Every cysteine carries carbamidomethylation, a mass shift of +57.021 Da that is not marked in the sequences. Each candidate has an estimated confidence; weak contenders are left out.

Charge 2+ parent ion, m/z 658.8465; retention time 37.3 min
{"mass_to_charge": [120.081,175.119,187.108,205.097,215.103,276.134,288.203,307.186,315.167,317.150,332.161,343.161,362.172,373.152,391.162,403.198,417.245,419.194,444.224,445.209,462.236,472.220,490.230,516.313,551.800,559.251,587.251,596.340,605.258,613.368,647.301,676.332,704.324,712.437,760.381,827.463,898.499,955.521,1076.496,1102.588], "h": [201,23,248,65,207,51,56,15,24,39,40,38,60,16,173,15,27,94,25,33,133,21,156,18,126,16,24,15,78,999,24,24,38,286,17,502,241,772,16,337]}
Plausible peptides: {"DVFGADVPVELR": "99%"}
PTMs: none | Elemental formula: C59H93N15O19 | Calculated monoisotopic mass: 1315.6772 Da | Cleavages seen: 10 of 11 | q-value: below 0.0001 | Protein's organism: Ferrimicrobium acidiphilum | Observed mass: 1315.678 Da | Cleavage: one end was not made by the enzyme | Stretches of unproven order: D1-V2
Peak assignments: {"y1": 175.119, "y2": 288.203, "y3": 417.245, "y4": 516.313, "y5": 613.368, "y6": 712.437, "y7": 827.463, "y8": 898.499, "y9": 955.521, "y10": 1102.588, "y10 2+": 551.800, "b2": 215.103, "b3": 362.172, "b4": 419.194, "b5": 490.230, "b6": 605.258, "b7": 704.324, "y5-NH3": 596.340, "b5-H2O": 472.220, "b6-H2O": 587.251, "a2": 187.108, "a5": 462.236, "a7": 676.332, "internal-FG": 205.097, "internal-FGA": 276.134, "internal-GADV": 343.161, "internal-FGAD": 391.162, "imm. F": 120.081}

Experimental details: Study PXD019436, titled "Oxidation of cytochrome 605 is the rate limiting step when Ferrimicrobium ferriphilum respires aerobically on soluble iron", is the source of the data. The sample originates from Ferrimicrobium acidiphilum DSM 19497. Sample details: strain: DSM 19497; material: cells. The digesting enzyme was trypsin. Fragmentation: HCD; instrument: Orbitrap Fusion.